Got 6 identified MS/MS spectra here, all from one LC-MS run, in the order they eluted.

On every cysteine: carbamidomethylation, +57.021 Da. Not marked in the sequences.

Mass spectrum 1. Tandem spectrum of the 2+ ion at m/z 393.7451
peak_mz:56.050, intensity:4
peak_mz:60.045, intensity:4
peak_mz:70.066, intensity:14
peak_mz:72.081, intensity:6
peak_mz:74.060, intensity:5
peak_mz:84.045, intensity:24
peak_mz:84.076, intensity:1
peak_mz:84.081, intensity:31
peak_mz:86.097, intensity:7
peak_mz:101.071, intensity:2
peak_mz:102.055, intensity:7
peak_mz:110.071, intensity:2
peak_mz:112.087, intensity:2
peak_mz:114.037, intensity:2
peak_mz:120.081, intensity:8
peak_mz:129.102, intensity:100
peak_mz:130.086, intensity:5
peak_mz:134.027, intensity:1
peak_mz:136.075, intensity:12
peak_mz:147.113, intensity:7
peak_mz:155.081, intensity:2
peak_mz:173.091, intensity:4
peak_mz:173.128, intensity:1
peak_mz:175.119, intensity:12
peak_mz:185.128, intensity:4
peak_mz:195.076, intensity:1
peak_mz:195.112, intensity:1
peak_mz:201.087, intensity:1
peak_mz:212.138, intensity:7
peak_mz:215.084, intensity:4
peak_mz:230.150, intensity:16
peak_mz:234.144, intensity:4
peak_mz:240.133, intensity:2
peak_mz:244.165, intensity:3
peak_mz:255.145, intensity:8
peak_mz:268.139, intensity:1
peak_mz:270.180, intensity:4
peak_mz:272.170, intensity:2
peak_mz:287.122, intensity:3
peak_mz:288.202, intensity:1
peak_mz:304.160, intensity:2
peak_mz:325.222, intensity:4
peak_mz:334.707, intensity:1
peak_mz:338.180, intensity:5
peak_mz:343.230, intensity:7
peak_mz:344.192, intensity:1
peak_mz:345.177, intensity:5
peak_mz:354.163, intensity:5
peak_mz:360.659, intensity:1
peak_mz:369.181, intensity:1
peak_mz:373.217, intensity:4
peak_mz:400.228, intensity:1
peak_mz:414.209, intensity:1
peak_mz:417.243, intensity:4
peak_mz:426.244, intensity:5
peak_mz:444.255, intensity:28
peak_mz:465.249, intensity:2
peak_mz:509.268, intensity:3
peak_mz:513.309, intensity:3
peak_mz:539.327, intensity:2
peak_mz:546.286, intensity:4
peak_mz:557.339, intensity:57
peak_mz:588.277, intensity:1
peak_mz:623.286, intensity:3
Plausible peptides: {"TKIATPR": 0.99}
Mods: none | Error: -0.4 ppm | Explained intensity: 44% | Bond coverage: 5 of 6 | Observed mass: 785.476 Da
What each peak is: 557.339 y5 | 84.081 imm K-NH3 | 444.255 y4 | 230.150 b2 | 70.066 imm P | 175.119 y1 | 255.145 y2-NH3 | 86.097 imm L/I | 212.138 b2-H2O | 343.230 b3 | 426.244 y4-H2O | 74.060 a1 | 325.222 b3-H2O | 373.217 y3 | 112.087 imm R-NH3 | 272.170 y2 | 539.327 y5-H2O | 334.707 y6-NH3++

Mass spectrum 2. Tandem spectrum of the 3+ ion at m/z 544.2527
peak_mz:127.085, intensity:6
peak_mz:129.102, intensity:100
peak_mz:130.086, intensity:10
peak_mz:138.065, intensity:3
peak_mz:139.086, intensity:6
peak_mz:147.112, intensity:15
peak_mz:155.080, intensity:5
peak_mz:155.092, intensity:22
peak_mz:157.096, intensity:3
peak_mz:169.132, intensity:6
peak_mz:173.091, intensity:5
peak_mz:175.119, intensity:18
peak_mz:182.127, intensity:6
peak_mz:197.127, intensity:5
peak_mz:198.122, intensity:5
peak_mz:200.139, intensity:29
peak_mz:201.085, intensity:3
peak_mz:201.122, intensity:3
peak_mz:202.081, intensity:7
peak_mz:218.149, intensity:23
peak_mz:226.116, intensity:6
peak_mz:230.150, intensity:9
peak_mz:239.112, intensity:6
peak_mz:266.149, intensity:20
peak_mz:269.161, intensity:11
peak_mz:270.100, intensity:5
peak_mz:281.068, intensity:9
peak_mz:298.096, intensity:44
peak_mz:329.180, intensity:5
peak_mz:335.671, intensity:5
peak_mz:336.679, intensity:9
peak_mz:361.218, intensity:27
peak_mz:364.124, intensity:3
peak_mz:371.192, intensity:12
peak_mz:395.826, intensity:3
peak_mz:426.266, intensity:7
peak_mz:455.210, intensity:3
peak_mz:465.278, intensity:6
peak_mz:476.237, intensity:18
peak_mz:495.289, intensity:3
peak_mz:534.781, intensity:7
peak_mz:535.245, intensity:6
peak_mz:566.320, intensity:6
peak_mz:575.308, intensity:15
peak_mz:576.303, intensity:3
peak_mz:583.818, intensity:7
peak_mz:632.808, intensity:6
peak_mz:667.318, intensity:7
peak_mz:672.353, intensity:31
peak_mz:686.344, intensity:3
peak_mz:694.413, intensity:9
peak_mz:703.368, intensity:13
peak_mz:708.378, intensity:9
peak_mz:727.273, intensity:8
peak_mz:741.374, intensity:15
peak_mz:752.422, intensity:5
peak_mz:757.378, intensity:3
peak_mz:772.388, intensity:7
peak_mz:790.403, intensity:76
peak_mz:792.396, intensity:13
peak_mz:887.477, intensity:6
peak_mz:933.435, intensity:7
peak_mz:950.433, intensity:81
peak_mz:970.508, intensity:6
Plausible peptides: {"AKS[+79.9663]PVTKS[+79.9663]PVEEAK": 0.99}
Mods: phosphorylation on S3 and phosphorylation on S8 | Error: -3.3 ppm | Explained intensity: 56% | Bond coverage: 8 of 13 | Observed mass: 1629.736 Da
What each peak is: 129.102 y1-H2O | 950.433 y8-NH3 | 672.353 y6 | 200.139 b2 | 218.149 y2 | 476.237 y4 | 741.374 y7-H3PO4 | 575.308 y5 | 147.112 y1 | 792.396 b7 | 371.192 y7-H3PO4++ | 269.161 b3-H3PO4 | 130.086 y1-NH3 | 230.150 internal-TK | 694.413 b7-H3PO4 | 336.679 y6++ | 583.818 y11-H3PO4++ | 667.318 y12-H3PO4++ | 566.320 b6-H3PO4 | 169.132 internal-PV-CO | 970.508 y9-H3PO4 | 182.127 b2-H2O | 632.808 y11++ | 465.278 b5-H3PO4 | 197.127 internal-PV | 329.180 y3-H2O | 173.091 internal-EA-CO | 201.122 y2-NH3 | 364.124 internal-S[+79.9663]PV | 201.085 internal-EA | 455.210 internal-PVEE

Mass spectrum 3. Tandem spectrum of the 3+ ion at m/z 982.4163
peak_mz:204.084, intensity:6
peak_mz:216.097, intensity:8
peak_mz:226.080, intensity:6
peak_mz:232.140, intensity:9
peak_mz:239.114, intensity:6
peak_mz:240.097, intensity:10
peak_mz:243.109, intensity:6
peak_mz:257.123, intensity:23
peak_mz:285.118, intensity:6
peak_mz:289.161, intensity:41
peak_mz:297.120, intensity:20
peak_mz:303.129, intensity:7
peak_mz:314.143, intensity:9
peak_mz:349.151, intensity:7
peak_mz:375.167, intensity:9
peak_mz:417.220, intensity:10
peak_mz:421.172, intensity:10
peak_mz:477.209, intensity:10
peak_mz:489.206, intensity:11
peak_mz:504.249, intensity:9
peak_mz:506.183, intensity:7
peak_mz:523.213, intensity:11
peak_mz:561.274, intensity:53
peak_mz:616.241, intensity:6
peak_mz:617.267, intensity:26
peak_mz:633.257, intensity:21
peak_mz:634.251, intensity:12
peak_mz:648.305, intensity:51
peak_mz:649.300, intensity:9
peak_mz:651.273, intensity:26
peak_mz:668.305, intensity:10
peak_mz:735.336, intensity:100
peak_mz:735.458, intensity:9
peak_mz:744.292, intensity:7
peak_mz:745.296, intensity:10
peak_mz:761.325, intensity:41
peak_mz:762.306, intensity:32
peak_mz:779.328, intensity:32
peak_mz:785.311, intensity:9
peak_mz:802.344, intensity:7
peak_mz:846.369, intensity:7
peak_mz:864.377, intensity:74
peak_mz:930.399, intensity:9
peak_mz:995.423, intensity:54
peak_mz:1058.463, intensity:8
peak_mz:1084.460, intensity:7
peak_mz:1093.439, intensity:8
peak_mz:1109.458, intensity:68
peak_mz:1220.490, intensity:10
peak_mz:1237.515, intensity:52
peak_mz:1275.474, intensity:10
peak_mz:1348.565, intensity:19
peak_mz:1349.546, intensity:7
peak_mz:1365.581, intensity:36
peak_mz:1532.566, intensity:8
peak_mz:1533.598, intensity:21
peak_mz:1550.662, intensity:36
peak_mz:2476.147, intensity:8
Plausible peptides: {"QSSYGQQPYNNQGQQQNMESSGSQGGR": 0.99}
Mods: none | Error: -4.1 ppm | Explained intensity: 81% | Bond coverage: 18 of 26 | Observed mass: 2944.227 Da
What each peak is: 735.336 y8 | 864.377 y9 | 1109.458 y11 | 995.423 y10 | 561.274 y6 | 1237.515 y12 | 648.305 y7 | 761.325 b7-H2O | 289.161 y3 | 1365.581 y13 | 1550.662 y15 | 762.306 b7-NH3 | 779.328 b7 | 617.267 internal-PYNNQ | 651.273 b6 | 257.123 internal-QQ | 633.257 b6-H2O | 1348.565 y13-NH3 | 634.251 b6-NH3 | 489.206 y10-H2O++ | 523.213 b5 | 417.220 y4 | 477.209 internal-YGQQ | 1220.490 y12-NH3 | 232.140 y2 | 314.143 internal-GQQ | 375.167 internal-PYN | 504.249 y5 | 216.097 b2 | 349.151 internal-YGQ | 846.369 y9-H2O | 506.183 b5-NH3 | 303.129 b3 | 285.118 b3-H2O | 243.109 internal-NQ

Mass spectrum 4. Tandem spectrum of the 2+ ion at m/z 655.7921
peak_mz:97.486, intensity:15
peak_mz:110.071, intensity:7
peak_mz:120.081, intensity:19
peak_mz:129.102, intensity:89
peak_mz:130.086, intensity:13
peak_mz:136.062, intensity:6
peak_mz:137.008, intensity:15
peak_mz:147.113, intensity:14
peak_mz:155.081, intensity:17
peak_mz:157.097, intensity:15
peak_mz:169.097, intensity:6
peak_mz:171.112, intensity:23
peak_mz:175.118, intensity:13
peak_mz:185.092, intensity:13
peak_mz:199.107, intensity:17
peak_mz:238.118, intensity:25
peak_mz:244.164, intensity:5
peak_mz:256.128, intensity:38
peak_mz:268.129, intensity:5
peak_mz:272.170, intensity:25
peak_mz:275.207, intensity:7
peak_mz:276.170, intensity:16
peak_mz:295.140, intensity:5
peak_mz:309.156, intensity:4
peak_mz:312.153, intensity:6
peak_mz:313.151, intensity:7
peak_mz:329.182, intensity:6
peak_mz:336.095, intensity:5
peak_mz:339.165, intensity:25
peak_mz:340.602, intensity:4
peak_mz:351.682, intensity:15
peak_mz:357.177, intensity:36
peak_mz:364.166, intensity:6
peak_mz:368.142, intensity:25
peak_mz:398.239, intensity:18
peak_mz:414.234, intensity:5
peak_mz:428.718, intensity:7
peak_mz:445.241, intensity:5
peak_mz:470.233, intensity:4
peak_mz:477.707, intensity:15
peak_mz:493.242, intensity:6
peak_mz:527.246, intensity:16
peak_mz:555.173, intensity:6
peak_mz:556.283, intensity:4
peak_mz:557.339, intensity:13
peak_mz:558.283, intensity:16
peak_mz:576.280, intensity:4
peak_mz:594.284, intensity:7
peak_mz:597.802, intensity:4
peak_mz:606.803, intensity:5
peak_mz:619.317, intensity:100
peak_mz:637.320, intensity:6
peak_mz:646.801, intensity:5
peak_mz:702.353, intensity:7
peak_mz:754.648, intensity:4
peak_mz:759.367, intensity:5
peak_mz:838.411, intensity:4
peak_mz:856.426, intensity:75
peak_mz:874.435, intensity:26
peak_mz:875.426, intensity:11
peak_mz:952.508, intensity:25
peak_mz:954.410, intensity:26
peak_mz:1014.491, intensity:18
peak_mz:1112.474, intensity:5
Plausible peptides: {"TPGTPGT[+79.9663]PSYPR": 0.99}
Mods: phosphorylation on T7 | Error: -0.6 ppm | Explained intensity: 56% | Bond coverage: 6 of 11 | Observed mass: 1309.570 Da
What each peak is: 619.317 y5 | 856.426 y8-H3PO4 | 256.128 b3 | 357.177 b4 | 954.410 y8 | 272.170 y2 | 238.118 b3-H2O | 339.165 b4-H2O | 171.112 a2 | 1014.491 y10-H3PO4 | 199.107 b2 | 155.081 internal-PG | 477.707 y8++ | 351.682 y6-H3PO4++ | 157.097 internal-PS-CO | 185.092 internal-PS | 175.118 y1 | 428.718 y8-H3PO4++ | 594.284 b7-H3PO4 | 313.151 internal-GTPG | 702.353 y6-H3PO4 | 493.242 b6-H2O | 329.182 a4 | 606.803 prec-H3PO4++ | 759.367 y7-H3PO4 | 1112.474 y10 | 336.095 internal-PGT[+79.9663] | 556.283 y11-H3PO4++

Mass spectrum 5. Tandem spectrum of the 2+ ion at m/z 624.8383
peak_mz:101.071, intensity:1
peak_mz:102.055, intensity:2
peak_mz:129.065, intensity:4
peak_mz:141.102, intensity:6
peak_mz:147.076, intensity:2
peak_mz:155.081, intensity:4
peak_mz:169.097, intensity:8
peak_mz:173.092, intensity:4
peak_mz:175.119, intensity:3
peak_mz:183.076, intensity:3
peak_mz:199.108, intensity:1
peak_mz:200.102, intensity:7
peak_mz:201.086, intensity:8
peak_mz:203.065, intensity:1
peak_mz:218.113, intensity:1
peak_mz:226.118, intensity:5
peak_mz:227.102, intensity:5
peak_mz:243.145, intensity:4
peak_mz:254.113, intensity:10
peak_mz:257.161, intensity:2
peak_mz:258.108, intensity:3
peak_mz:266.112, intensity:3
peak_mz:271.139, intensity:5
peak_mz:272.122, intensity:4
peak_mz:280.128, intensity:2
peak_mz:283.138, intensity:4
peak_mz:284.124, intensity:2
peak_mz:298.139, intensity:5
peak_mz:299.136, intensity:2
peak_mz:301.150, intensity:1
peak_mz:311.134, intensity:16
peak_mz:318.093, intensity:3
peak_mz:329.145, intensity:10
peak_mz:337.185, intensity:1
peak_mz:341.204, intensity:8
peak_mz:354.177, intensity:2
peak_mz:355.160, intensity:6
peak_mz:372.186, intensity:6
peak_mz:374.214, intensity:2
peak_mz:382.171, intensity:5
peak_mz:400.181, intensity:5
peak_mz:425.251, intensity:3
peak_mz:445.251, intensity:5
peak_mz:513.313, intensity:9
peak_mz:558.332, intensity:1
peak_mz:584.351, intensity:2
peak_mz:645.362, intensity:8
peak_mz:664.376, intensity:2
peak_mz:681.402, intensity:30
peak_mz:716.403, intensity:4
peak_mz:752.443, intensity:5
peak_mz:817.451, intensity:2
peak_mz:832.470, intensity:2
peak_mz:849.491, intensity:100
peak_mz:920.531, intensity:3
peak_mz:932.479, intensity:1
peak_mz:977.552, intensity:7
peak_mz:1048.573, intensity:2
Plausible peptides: {"EAAGAPAPAPLAGR": 0.99}
Mods: none | Error: -0.1 ppm | Explained intensity: 79% | Bond coverage: 9 of 13 | Observed mass: 1247.662 Da
What each peak is: 849.491 y9 | 681.402 y7 | 311.134 b4-H2O | 254.113 b3-H2O | 329.145 b4 | 513.313 y5 | 169.097 internal-AP | 341.204 y7++ | 201.086 b2 | 200.102 internal-AAG | 977.552 y11 | 141.102 internal-AP-CO | 372.186 a5 | 226.118 internal-GAP | 382.171 b5-H2O | 400.181 b5 | 271.139 internal-AAGA | 752.443 y8 | 129.065 internal-AG | 173.092 a2 | 272.122 b3 | 920.531 y10 | 183.076 b2-H2O | 425.251 y9++ | 175.119 y1 | 102.055 a1 | 832.470 y9-NH3 | 664.376 y7-NH3 | 584.351 y6 | 337.185 internal-APAP | 301.150 a4 | 101.071 internal-AG-CO

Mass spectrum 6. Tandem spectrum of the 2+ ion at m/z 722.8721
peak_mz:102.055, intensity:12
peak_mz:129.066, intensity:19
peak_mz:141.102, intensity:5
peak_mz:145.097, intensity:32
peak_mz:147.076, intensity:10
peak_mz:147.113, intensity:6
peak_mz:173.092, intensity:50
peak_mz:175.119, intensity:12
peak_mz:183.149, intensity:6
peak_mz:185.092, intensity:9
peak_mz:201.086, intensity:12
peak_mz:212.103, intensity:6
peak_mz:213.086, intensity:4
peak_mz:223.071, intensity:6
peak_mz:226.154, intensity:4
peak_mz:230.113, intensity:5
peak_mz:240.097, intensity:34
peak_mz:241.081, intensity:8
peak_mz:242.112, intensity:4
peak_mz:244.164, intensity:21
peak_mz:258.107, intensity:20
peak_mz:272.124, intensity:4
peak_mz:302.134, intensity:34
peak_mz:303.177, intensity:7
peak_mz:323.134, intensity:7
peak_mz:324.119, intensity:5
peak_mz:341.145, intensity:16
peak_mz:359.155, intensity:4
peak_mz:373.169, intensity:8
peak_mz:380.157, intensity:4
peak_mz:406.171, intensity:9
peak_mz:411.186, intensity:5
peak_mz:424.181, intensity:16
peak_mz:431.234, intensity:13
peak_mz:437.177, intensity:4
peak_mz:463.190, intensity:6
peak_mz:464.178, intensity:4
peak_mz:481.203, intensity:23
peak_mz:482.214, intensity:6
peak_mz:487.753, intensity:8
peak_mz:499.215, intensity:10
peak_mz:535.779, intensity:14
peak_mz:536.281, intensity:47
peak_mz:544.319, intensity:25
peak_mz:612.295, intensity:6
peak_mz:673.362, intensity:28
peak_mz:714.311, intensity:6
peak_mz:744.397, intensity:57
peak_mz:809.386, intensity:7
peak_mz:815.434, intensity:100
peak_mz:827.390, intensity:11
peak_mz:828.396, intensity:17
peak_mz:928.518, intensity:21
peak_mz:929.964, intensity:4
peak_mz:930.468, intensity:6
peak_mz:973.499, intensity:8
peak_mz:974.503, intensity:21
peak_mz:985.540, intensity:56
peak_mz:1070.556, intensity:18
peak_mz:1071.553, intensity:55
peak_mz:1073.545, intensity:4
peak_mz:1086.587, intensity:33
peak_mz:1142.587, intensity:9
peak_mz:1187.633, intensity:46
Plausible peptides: {"EQTTGLAAELQQR": 0.99}
Mods: none | Error: -1.5 ppm | Explained intensity: 49% | Bond coverage: 11 of 12 | Observed mass: 1443.730 Da
What each peak is: 815.434 y7 | 744.397 y6 | 985.540 y9 | 1187.633 y11 | 240.097 b2-H2O | 1086.587 y10 | 673.362 y5 | 544.319 y4 | 928.518 y8 | 258.107 b2 | 341.145 b3-H2O | 431.234 y3 | 201.086 internal-AE | 102.055 a1 | 175.119 y1 | 499.215 b5-H2O | 241.081 b2-NH3 | 303.177 y2 | 612.295 b6-H2O | 230.113 a2 | 272.124 internal-AAE | 359.155 b3
Apparently also in the isolation window: TAEAPPSEAMTLPK/2 at m/z 721.86, with 147.113 y1 | 173.092 b2 | 244.164 y2 | 302.134 b3 | 373.169 b4 | 973.499 y9 | 1070.556 y10

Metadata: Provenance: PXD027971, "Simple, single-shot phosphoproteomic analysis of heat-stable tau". Species listed for the study: Macaca mulatta and Rattus norvegicus. Experimental condition: material: dorsolateral prefrontal cortex; time: 25.3 years of age; age group: aged; extract: heat-stable fraction, total lysate (unenriched). The proteins had been digested by trypsin. Spectra were acquired on Q Exactive.